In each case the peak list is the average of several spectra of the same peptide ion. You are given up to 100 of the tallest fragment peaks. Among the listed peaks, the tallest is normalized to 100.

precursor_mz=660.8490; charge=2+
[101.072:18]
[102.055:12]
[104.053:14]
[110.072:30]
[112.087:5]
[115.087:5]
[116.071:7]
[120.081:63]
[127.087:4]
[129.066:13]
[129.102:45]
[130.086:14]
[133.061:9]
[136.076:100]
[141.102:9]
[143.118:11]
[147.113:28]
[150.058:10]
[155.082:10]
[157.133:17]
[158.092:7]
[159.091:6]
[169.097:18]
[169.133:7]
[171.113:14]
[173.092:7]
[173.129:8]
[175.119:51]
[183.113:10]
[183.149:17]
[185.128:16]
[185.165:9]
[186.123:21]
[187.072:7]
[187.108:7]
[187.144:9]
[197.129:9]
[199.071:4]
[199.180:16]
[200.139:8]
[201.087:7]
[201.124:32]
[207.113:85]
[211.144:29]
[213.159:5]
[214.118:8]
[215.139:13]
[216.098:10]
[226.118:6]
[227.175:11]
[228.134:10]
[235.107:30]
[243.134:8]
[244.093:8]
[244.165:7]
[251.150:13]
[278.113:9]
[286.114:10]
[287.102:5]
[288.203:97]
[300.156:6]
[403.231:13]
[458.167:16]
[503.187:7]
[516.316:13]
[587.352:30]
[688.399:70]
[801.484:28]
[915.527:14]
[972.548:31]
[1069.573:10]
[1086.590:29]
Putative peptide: AYNGNLTALDLR, probability 0.99
Modifications: none; Explained intensity: 55%; Backbone bonds with an ion: 10 of 11; From protein: Outer membrane protein assembly factor BamB (bamB, P77774); Residues: 262-273; Protein's organism: Escherichia coli
Matched peaks: 112.087 (immonium R-NH3); 136.076 (immonium Y); 155.082 (internal TA-H2O); 157.133 (internal AL-CO); 158.092 (y1-NH3+); 173.092 (internal TA); 175.119 (y1+); 185.128 (internal AL); 187.144 (internal LT-CO); 197.129 (internal LT-H2O); 200.139 (internal NL-CO); 207.113 (a2+); 215.139 (internal LT); 228.134 (internal NL); 235.107 (b2+); 278.113 (internal YN); 286.114 (internal NGN); 288.203 (y2+); 300.156 (internal ALD); 403.231 (y3+); 503.187 (b5-NH3+); 516.316 (y4+); 587.352 (y5+); 688.399 (y6+); 801.484 (y7+); 915.527 (y8+); 972.548 (y9+); 1069.573 (y10-NH3+); 1086.590 (y10+)

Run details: Derived from Escherichia coli. For these spectra the fragmentation method was HCD.